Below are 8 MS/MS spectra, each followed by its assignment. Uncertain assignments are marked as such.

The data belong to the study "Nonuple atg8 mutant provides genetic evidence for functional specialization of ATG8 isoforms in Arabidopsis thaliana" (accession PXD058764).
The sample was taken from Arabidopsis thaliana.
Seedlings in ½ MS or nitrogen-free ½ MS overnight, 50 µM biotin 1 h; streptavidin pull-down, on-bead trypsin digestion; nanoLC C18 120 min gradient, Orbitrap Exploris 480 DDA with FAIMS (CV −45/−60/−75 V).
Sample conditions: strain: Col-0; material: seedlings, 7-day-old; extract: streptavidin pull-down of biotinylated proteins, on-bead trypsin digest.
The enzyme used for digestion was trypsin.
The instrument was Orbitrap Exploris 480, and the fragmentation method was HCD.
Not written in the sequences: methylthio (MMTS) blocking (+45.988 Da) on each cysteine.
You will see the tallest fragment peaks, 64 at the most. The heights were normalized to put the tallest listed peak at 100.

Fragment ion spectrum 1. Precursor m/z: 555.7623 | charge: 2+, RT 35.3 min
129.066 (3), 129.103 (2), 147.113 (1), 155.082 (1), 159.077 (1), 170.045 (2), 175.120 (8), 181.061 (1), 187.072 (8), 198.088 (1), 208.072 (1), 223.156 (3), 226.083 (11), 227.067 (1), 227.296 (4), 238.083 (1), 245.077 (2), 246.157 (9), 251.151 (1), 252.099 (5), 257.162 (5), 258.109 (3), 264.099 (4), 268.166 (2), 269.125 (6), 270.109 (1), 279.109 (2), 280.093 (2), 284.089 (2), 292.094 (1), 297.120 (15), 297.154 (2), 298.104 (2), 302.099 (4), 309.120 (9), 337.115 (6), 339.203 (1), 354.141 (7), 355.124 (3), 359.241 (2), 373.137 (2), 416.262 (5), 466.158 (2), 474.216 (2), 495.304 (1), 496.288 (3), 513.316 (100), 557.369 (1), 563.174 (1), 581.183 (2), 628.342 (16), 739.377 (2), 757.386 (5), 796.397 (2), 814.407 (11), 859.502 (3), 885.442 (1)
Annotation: 175.120 is y1 +R | 246.157 is y2 +A | 359.241 is y3 +L | 416.262 is y4 +G | 513.316 is y5 +P | 257.162 is y5²⁺ | 628.342 is y6 +D | 757.386 is y7 +E | 814.407 is y8 +G | 885.442 is y9 +A | 226.083 is b2 +(-18.01)-EN | 297.120 is b3 +A | 354.141 is b4 +G | 496.288 is y5-NH3 | 739.377 is y7-H2O | 796.397 is y8-H2O | 208.072 is b2-H2O | 279.109 is b3-H2O | 280.093 is b3-NH3 | 337.115 is b4-NH3 | 466.158 is b5-NH3 | 581.183 is b6-NH3 | 198.088 is a2 | 269.125 is a3 | 129.066 is int(AG) | 155.082 is int(PG) | 159.077 is int(GE-CO) | 187.072 is int(GE) | 227.067 is int(ED-H2O) | 245.077 is int(ED) | 258.109 is int(AGE) | 268.166 is int(PGL) | 270.109 is int(DPG) | 284.089 is int(GED-H2O) | 302.099 is int(GED) | 339.203 is int(PGLA) | 373.137 is int(AGED)
Sequences that fit:
1. (-18.01)-ENAGEDPGLAR 70%

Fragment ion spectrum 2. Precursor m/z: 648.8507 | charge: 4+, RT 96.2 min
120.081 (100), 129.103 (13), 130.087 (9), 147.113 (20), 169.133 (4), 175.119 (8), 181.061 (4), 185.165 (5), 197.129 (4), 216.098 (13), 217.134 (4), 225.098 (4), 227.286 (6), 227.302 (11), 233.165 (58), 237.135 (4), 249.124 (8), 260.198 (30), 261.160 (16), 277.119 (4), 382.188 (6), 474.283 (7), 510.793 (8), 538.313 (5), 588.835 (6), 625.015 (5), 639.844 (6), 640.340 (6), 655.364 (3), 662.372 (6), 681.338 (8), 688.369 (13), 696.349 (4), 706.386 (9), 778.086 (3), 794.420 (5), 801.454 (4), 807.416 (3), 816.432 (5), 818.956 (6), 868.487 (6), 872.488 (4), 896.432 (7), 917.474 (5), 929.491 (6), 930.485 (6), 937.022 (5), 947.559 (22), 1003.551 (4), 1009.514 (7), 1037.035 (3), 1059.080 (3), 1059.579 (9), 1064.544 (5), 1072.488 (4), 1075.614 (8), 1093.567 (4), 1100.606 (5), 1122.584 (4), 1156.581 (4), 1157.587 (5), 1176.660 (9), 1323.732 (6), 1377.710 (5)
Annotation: 147.113 is y1 +K | 260.198 is y2 +L | 947.559 is y8 | 1075.614 is y10 +GA | 538.313 is y10²⁺ | 1176.660 is y11 +T | 588.835 is y11²⁺ | 1323.732 is y12 +F | 662.372 is y12²⁺ | 818.956 is y15²⁺ +AEI | 868.487 is y16²⁺ +V | 937.022 is y17²⁺ +H | 625.015 is y17³⁺ | 1059.080 is y19²⁺ +PF | 706.386 is y19³⁺ | 778.086 is y21³⁺ +SQ | 261.160 is b2 +FL | 1156.581 is b10 | 129.103 is y1-H2O | 130.087 is y1-NH3 | 233.165 is a2 | 216.098 is int(SQ) | 237.135 is int(HV) | 249.124 is int(FT) | 382.188 is int(PFH) | 681.338 is int(PFHVAE) | 688.369 is int(PGK(+28.03)YVD) | 120.081 is Imm-F | 1157.587 is b10 13C
Sequences that fit:
1. FLSQPFHVAEIFTGAPGK(+28.03)YVDLK 80%

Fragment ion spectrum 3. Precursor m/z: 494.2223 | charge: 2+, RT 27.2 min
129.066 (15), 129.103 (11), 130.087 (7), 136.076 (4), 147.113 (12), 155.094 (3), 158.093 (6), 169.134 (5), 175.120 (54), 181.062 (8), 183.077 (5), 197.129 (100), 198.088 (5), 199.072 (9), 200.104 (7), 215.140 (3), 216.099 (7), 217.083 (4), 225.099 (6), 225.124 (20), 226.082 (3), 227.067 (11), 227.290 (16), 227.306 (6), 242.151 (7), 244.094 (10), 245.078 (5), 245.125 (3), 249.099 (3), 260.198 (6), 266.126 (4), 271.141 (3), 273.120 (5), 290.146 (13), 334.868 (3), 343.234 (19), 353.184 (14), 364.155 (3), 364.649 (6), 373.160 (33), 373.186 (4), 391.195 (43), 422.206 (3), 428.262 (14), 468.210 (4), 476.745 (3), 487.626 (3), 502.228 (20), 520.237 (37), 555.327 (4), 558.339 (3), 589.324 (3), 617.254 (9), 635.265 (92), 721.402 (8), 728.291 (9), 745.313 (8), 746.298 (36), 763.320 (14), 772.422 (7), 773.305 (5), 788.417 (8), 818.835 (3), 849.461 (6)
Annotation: 175.120 is y1 +R | 290.146 is y2 +D | 391.195 is y3 +T | 520.237 is y4 +E | 635.265 is y5 +D | 763.320 is y6 +Q | 225.124 is b2 +(-18.01)-EI | 353.184 is b3 +Q | 468.210 is b4 +D | 158.093 is y1-NH3 | 273.120 is y2-NH3 | 373.186 is y3-H2O | 502.228 is y4-H2O | 617.254 is y5-H2O | 745.313 is y6-H2O | 746.298 is y6-NH3 | 373.160 is y6-H2O²⁺ | 197.129 is a2 | 199.072 is int(TD-H2O) | 216.099 is int(QD-CO) | 217.083 is int(TD) | 227.067 is int(DE-H2O) | 242.151 is int(IQ) | 244.094 is int(QD) | 245.078 is int(DE)
Sequences that fit:
1. (-18.01)-EIQDETDR 75%

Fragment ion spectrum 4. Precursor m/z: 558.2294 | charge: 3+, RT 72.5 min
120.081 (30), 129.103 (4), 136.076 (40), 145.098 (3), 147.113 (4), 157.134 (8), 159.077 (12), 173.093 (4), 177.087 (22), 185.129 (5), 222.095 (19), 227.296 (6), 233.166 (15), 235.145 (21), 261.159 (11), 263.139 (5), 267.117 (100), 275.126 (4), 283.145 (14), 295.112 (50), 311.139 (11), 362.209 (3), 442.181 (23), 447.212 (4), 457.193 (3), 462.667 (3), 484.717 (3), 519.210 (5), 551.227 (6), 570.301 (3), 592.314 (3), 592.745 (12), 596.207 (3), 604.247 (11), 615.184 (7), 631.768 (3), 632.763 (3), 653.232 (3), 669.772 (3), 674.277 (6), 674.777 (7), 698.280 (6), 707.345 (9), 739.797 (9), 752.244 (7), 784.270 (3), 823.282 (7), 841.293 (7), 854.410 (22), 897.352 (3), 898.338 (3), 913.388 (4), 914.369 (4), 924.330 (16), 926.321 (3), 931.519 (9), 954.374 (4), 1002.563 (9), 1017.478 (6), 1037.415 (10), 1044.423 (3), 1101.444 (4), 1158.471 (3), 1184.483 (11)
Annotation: 177.087 is y2 +AS | 295.112 is b2 +MY | 442.181 is b3 +F | 604.247 is b10²⁺ | 669.772 is b11²⁺ +M | 698.280 is b12²⁺ +G | 159.077 is y2-H2O | 739.797 is b13-H2O²⁺ | 267.117 is a2 | 145.098 is int(TA-CO) | 173.093 is int(TA) | 233.166 is int(FL-CO) | 261.159 is int(FL) | 275.126 is int(HH) | 283.145 is int(YF-CO) | 311.139 is int(YF) | 362.209 is int(FLT) | 447.212 is int(TAHH) | 120.081 is Imm-F | 136.076 is Imm-Y
Sequences that fit:
1. MYFLTAHHCGMGTAS 75%

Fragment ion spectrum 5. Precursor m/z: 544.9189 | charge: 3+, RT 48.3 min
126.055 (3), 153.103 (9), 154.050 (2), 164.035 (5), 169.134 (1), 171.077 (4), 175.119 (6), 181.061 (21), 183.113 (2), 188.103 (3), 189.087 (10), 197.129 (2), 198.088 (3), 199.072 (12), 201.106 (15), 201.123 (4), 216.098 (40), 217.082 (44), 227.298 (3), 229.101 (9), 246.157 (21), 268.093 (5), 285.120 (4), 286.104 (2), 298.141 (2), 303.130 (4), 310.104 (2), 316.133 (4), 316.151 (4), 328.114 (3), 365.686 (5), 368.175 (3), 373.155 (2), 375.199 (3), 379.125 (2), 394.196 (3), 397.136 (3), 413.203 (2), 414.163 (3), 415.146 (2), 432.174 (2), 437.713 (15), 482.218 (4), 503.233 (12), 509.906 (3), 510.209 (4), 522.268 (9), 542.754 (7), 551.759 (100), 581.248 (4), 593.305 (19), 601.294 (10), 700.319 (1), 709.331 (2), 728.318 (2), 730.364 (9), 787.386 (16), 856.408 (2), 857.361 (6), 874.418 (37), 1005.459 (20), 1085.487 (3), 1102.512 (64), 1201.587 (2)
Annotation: 175.119 is y1 +R | 246.157 is y2 +A | 375.199 is y3 +E | 188.103 is y3²⁺ | 522.268 is y4 +F | 593.305 is y5 +A | 730.364 is y6 +H | 365.686 is y6²⁺ | 787.386 is y7 +G | 394.196 is y7²⁺ | 874.418 is y8 +S | 437.713 is y8²⁺ | 1005.459 is y9 +M | 503.233 is y9²⁺ | 1102.512 is y10 +P | 551.759 is y10²⁺ | 1201.587 is y11 +V | 601.294 is y11²⁺ | 709.331 is y13²⁺ +SE | 216.098 is b2 +SQ | 303.130 is b3 +S | 432.174 is b4 +E | 856.408 is y8-H2O | 1085.487 is y10-NH3 | 542.754 is y10-H2O²⁺ | 198.088 is b2-H2O | 199.072 is b2-NH3 | 285.120 is b3-H2O | 286.104 is b3-NH3 | 414.163 is b4-H2O | 415.146 is b4-NH3 | 169.134 is int(VP-CO) | 189.087 is int(SE-CO) | 197.129 is int(VP) | 201.106 is int(PM-CO) | 217.082 is int(SE) | 229.101 is int(PM) | 298.141 is int(SEV-H2O) | 316.133 is int(PMS) | 316.151 is int(SEV) | 373.155 is int(PMSG) | 413.203 is int(SEVP) | 581.248 is int(PMSGHA)
Sequences that fit:
1. SQSEVPMSGHAFEAR 99%
Mods: none
Molecular formula: C68H105N21O24S
Explained intensity: 86%

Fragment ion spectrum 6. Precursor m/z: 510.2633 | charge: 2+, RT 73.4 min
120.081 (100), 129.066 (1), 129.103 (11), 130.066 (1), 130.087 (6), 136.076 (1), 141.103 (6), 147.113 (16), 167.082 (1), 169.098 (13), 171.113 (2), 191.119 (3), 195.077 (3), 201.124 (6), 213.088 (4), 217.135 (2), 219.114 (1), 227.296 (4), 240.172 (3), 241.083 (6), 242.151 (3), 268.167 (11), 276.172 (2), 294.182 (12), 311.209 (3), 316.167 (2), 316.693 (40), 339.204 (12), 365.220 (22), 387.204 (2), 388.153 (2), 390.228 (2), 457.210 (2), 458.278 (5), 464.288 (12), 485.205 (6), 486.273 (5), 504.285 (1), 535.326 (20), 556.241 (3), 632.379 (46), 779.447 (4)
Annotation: 147.113 is y1 +K | 294.182 is y2 +F | 365.220 is y3 +A | 464.288 is y4 +V | 535.326 is y5 +A | 268.167 is y5²⁺ | 632.379 is y6 +P | 316.693 is y6²⁺ | 779.447 is y7 +F | 390.228 is y7²⁺ | 241.083 is b2 +EE(-18.01) | 388.153 is b3 +F | 485.205 is b4 +P | 556.241 is b5 +A | 129.103 is y1-H2O | 130.087 is y1-NH3 | 276.172 is y2-H2O | 213.088 is a2 | 457.210 is a4 | 141.103 is int(PA-CO) | 169.098 is int(PA) | 171.113 is int(AV) | 191.119 is int(AF-CO) | 219.114 is int(AF) | 242.151 is int(AVA) | 316.167 is int(FPA) | 339.204 is int(PAVA) | 486.273 is int(PAVAF) | 120.081 is Imm-F
Sequences that fit:
1. EE(-18.01)FPAVAFK 45%
2. E(-18.01)EFPAVAFK 45%
Localization is not certain.

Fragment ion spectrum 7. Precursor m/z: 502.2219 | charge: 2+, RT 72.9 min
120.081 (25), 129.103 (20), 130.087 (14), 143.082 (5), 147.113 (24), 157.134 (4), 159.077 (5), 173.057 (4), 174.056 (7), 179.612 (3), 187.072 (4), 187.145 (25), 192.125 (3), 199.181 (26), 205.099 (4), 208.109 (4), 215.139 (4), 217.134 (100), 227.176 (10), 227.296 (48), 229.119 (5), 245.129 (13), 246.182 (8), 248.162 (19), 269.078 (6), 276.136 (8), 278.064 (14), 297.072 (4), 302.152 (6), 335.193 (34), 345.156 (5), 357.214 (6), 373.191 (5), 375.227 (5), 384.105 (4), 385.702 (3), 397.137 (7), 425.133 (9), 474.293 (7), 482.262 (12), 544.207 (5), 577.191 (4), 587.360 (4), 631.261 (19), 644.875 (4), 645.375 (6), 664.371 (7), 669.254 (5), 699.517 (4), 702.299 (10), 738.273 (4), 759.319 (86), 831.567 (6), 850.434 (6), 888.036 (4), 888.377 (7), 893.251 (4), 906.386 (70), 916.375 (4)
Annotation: 147.113 is y1 +K | 248.162 is y2 +T | 335.193 is y3 +S | 482.262 is y4 +F | 631.261 is y5 +C | 702.299 is y6 +A | 759.319 is y7 +G | 906.386 is y8 +F | 245.129 is b2 +PF | 302.152 is b3 +G | 373.191 is b4 +A | 669.254 is b6 +CF | 129.103 is y1-H2O | 130.087 is y1-NH3 | 888.377 is y8-H2O | 738.273 is b7-H2O | 217.134 is a2 | 205.099 is int(FG) | 269.078 is int(CF-CO) | 276.136 is int(FGA) | 278.064 is int(GAC) | 297.072 is int(CF) | 384.105 is int(CFS) | 425.133 is int(FGAC) | 120.081 is Imm-F
Sequences that fit:
1. PFGACFSTK 99%
Mods: only the fixed ones
Molecular formula: C45H66N10O12S2
Explained intensity: 67%

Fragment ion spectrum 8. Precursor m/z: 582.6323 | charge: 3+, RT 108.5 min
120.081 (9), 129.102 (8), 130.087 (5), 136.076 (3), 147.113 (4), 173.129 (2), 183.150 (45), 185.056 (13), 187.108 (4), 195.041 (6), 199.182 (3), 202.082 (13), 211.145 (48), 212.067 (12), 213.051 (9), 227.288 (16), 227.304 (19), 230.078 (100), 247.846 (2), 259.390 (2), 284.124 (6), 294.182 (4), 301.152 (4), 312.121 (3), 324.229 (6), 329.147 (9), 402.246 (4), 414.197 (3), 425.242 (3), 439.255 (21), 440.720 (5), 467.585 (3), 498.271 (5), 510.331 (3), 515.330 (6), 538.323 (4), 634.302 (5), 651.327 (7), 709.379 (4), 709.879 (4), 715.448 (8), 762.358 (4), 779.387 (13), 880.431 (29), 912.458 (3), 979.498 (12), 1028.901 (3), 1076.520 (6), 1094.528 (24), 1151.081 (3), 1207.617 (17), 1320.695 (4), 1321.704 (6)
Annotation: 147.113 is y1 +K | 294.182 is y2 +F | 498.271 is y4 +GF | 651.327 is y5 +H(+15.99) | 779.387 is y6 +Q | 880.431 is y7 +T | 440.720 is y7²⁺ | 979.498 is y8 +V | 1094.528 is y9 +D | 1207.617 is y10 +I | 1320.695 is y11 +L | 709.379 is y12²⁺ +P | 230.078 is b2 +DN | 329.147 is b3 +V | 129.102 is y1-H2O | 130.087 is y1-NH3 | 634.302 is y5-NH3 | 762.358 is y6-NH3 | 1076.520 is y9-H2O | 212.067 is b2-H2O | 213.051 is b2-NH3 | 312.121 is b3-NH3 | 202.082 is a2 | 301.152 is a3 | 183.150 is int(PL-CO) | 211.145 is int(PL) | 324.229 is int(PLI) | 439.255 is int(PLID) | 538.323 is int(PLIDV) | 120.081 is Imm-F | 709.879 is y12²⁺ 13C | 1321.704 is y11 13C
Sequences that fit:
1. DNVPLIDVTQH(+15.99)GFFK 90%
Mods: oxidation on H11
Molecular formula: C80H120N20O24
Explained intensity: 80%